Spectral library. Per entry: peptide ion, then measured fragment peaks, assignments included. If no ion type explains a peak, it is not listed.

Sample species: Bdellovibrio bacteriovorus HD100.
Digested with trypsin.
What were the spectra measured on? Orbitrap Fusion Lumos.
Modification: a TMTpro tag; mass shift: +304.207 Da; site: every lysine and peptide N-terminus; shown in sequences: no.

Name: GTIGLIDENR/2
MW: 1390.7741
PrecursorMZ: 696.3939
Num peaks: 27
272.136 15 y2-NH3
289.162 60 y2
305.215 11 whole tag
362.236 11 b1
399.226 2 int(GLID)
400.193 6 y3-H2O
401.178 6 y3-NH3
418.204 100 y3
463.283 22 b2
516.205 7 y4-NH3
533.232 11 y4
548.374 4 a3
576.368 16 b3
633.388 40 b4
646.314 8 y5
687.391 14 precursor-H2O(2+)
718.478 8 a5
746.473 39 b5
759.399 5 y6
799.393 3 y7-NH3
816.419 16 y7
859.554 16 b6
929.501 10 y8
974.583 34 b7
1030.553 7 y9
1075.628 3 a8
1103.628 11 b8
Certainty: 99%

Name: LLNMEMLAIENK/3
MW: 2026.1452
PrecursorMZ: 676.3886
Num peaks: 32
215.139 3 int(IE-CO)
217.136 3 int(ML-CO)
233.094 2 int(ME-CO)
243.133 3 int(IE)
245.131 2 int(ML)
261.090 10 int(ME)
305.213 9 whole tag
375.132 3 int(NME)
390.301 2 a1
418.297 14 b1
451.319 27 y1
531.381 17 b2
548.336 6 y2-NH3
565.361 52 y2
645.423 81 b3
694.403 55 y3
748.466 3 a4
776.463 34 b4
790.462 4 y4-NH3
807.486 23 y4
860.509 2 y5-H2O
861.502 4 y5-NH3
877.509 3 a5
878.523 15 y5
888.482 2 b5-NH3
905.505 100 b5
991.608 3 y6
1008.552 4 a6
1018.529 1 b6-H2O
1036.546 60 b6
1149.632 7 b7
1220.664 8 b8
Certainty: 99%

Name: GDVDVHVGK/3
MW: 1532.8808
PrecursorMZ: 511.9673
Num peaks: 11
110.071 81 immonium H
305.214 25 whole tag
464.247 28 b6(2+)
508.341 100 y2
533.281 13 b8-H2O(2+)
576.330 9 b3
607.410 61 y3
744.468 11 y4
762.432 12 a5
790.426 78 b5
927.484 5 b6
Certainty: 98%

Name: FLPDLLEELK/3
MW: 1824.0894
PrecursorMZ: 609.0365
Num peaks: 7
451.319 99 y1
452.283 20 b1
564.401 36 y2
565.365 41 b2
693.440 28 y3
777.445 100 b4
890.530 54 b5
Certainty: 99%